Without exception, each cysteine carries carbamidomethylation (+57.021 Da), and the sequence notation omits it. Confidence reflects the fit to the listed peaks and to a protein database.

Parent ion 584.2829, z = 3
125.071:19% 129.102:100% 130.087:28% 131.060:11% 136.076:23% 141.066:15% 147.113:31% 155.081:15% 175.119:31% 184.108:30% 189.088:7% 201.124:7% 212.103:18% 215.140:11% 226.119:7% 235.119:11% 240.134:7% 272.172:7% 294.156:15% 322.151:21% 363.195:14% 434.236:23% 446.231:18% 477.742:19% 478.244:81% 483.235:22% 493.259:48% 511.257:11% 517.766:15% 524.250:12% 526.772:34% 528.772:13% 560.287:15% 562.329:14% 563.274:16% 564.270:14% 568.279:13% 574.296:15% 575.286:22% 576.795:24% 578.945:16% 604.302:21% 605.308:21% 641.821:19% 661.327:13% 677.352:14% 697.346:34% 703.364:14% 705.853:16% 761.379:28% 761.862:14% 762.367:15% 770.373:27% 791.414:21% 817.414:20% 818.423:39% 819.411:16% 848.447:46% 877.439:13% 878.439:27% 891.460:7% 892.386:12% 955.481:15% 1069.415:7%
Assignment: (+26)-NAEQYKDQADKASTR [more likely than not, 80%]
Observed mass: 1749.827 Da
Peak identities:
m/z 136.076: immonium Y
m/z 141.066: b1
m/z 175.119: y1
m/z 184.108: a2
m/z 212.103: b2
m/z 363.195: y3
m/z 434.236: y4
m/z 560.287: y10++
m/z 562.329: y5
m/z 641.821: y11++
m/z 677.352: y6
m/z 697.346: y12-NH3++
m/z 705.853: y12++
m/z 761.379: y13-H2O++
m/z 761.862: y13-NH3++
m/z 762.367: y13-NH3++ M+1
m/z 770.373: y13++

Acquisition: Organisms in this study: Homo sapiens and Mus musculus. The sample: strain: hiPSC-derived induced neurons; material: induced neurons; time: 3 weeks; extract: postsynaptic density fraction. Peptides were generated by digestion with trypsin. Spectra were recorded on Q Exactive using HCD fragmentation.